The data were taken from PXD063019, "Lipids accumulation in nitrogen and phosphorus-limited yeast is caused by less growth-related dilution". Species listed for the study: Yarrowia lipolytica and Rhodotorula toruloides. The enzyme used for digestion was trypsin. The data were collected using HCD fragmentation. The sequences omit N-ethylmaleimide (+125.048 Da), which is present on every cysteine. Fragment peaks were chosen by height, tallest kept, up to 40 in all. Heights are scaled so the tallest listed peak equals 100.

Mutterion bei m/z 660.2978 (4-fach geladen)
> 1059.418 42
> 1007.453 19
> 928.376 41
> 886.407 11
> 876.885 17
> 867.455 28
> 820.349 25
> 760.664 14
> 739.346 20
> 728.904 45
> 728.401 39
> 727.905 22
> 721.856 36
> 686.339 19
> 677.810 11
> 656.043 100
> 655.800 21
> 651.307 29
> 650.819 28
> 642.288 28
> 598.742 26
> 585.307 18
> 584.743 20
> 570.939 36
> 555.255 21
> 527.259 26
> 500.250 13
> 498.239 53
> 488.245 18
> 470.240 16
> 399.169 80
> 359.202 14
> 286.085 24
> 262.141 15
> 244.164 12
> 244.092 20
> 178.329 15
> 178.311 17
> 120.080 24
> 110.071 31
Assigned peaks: y3 +SPR at 359.202, y4 +E at 488.245, y6 +NH at 739.346, y7 +F at 886.407, y8++ +L at 500.250, y10++ +GI at 585.307, y12++ +SN(deam) at 686.339, y13++ +A at 721.856, y14+++ +H at 527.259, y15+++ +M at 570.939, b7 at 928.376, b8 +M at 1059.418, b9++ +H at 598.742, b14++ at 820.349, b15++ +L at 876.885, b17++ +FN at 1007.453, b19+++ +HE at 760.664, y4-H2O at 470.240, precursor-H2O++++ at 655.800, precursor-NH3++++ at 656.043, H immonium at 110.071, F immonium at 120.080
Ranking:
1. NYRESYDMHASN(deam)GILFNHESPR | firm
Elemental formula: C113H164N34O38S
Calculated monoisotopic mass: 2637.1666 Da
Matched intensity: 54%
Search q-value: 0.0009
Order not shown by the fragments: N1-D7, S11-N12, G13-I14, S20-R22